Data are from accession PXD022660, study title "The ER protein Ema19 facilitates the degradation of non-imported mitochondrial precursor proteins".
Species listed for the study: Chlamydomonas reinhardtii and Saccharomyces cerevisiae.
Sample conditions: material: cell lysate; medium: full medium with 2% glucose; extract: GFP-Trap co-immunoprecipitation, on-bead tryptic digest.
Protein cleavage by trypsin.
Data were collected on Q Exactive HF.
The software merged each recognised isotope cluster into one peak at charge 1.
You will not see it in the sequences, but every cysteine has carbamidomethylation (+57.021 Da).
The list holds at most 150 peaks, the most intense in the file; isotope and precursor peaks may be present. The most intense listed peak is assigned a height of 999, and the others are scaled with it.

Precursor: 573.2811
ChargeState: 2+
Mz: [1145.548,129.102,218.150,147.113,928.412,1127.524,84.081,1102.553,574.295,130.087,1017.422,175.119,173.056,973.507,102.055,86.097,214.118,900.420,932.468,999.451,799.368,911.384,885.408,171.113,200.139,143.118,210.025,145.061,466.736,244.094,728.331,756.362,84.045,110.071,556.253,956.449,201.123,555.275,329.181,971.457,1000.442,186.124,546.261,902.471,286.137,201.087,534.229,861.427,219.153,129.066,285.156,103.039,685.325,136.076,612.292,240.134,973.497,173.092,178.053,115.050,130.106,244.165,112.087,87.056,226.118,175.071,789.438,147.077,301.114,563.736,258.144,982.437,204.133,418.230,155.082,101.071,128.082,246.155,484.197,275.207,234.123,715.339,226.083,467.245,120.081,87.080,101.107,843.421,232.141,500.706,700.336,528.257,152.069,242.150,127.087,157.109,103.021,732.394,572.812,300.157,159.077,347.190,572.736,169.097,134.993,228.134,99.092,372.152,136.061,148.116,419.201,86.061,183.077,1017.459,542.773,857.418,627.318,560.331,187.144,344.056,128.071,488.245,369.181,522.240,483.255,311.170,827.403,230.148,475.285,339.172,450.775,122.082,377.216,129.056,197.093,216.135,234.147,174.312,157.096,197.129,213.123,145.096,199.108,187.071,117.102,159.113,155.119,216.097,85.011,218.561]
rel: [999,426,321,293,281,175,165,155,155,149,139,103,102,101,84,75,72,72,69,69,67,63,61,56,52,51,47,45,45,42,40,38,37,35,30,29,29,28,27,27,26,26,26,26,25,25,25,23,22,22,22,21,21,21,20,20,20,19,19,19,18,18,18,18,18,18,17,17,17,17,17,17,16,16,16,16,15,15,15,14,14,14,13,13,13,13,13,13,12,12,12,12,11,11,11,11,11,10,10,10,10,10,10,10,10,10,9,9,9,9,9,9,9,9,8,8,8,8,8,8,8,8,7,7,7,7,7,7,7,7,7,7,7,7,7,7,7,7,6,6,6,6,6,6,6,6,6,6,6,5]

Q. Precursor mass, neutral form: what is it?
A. The expression (m/z − 1.00728) × 2 evaluates to 1144.548 Da.

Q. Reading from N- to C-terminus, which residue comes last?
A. K, lysine.

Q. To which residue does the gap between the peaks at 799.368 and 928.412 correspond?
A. The gap amounts to 129.044; the matching residue is glutamate (E) at residue mass 129.043.

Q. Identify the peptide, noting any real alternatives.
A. [+43.0058]-EAGARAEAEAK
Probability correct: 90%

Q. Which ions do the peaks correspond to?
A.
84.045	immonium E-H2O
84.081	immonium K-NH3
101.107	immonium K
102.055	immonium E
112.087	immonium R-NH3
129.102	y1-H2O
130.087	y1-NH3
130.106	y1-H2O M+1
145.061	a1
147.113	y1
148.116	y1 M+1
173.056	b1
200.139	y2-H2O
201.123	y2-NH3
216.097	a2
218.150	y2
219.153	y2 M+1
226.083	b2-H2O
244.094	b2
301.114	b3
329.181	y3-H2O
347.190	y3
372.152	b4
418.230	y4
528.257	b5
700.336	a7
728.331	b7
799.368	b8
900.420	a9
902.471	y9
911.384	b9-NH3
928.412	b9
971.457	a10
973.507	y10
999.451	b10
1145.548	parent